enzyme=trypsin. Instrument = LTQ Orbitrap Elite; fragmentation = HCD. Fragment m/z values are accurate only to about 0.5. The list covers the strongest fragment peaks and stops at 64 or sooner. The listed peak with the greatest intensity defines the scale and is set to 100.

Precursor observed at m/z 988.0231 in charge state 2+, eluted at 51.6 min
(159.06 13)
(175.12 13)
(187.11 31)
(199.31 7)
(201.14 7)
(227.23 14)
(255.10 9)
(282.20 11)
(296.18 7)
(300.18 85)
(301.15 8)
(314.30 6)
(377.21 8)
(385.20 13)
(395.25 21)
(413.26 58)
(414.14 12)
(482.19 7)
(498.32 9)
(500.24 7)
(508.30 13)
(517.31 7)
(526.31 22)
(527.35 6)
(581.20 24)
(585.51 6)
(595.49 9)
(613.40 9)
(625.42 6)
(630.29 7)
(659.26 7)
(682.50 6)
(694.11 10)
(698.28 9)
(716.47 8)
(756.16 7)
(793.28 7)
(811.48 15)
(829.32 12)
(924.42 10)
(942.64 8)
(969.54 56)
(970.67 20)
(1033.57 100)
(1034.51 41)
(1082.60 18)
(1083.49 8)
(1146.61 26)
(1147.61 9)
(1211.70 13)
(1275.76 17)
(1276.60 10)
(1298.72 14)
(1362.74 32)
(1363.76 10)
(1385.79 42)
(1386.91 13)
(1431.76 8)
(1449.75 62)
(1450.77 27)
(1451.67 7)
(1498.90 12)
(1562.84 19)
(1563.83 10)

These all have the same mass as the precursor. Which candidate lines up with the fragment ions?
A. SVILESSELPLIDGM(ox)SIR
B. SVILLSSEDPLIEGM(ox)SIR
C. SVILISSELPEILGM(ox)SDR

C fits best. Count of matched b and y ions: 8 for A, 12 for B and 19 for C.

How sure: near certain
Peak identities: 159.06 [a2] | 175.12 [y1] | 187.11 [b2] | 282.20 [b3-18] | 300.18 [b3] | 377.21 [y3] | 385.20 [a4] | 395.25 [b4-18] | 413.26 [b4] | 414.14 [b4 M+1] | 498.32 [a5] | 508.30 [b5-18 or y9-18^2+] | 517.31 [y9^2+] | 526.31 [b5] | 527.35 [b5 M+1] | 581.20 [y5] | 585.51 [a6] | 595.49 [b6-18] | 613.40 [b6] | 682.50 [b7-18] | 716.47 [y13-18^2+] | 811.48 [b8-18] | 942.64 [b9] | 1033.57 [y9] | 1034.51 [y9 M+1] | 1146.61 [y10] | 1147.61 [y10 M+1] | 1275.76 [y11] | 1276.60 [y11 M+1] | 1362.74 [y12] | 1363.76 [y12 M+1] | 1431.76 [y13-18] | 1449.75 [y13] | 1450.77 [y13 M+1] | 1562.84 [y14] | 1563.83 [y14 M+1]